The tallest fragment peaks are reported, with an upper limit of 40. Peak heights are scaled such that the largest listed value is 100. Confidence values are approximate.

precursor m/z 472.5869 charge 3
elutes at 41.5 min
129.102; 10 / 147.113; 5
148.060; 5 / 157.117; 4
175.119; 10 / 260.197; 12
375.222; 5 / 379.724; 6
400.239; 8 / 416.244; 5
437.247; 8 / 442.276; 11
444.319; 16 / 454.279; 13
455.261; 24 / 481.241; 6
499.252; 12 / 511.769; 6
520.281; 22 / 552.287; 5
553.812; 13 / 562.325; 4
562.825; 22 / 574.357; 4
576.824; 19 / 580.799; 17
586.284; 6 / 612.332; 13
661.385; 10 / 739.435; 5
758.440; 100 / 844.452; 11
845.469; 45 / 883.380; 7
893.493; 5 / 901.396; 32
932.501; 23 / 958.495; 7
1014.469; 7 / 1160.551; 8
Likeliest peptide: AALGGNSSPSAKDIK, 99%
Mods: none
Calculated mass: 1414.7416 Da
Precursor error: -1.9 ppm
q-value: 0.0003
Stretches of unproven order: A1-L3, G5-N6, A11-K12
Fragment ions:
129.10  y1-H2O
147.11  y1
260.20  y2
375.22  y3
379.72  y7^2
499.25  internal PSAKD
552.29  y11^2
574.36  y5
580.80  y12^2
612.33  internal PSAKDI
661.39  y6
758.44  y7
845.47  y8
932.50  y9

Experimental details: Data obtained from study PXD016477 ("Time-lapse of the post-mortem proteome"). Material from Mus musculus was analysed. Experimental condition: strain: CBB6F1; material: mandible (dentary); genotype: wild type; treatment: post-mortem at 21 °C; time: 24 h post-mortem. The digestion used trypsin. The mass spectrometer used for acquisition was Q Exactive.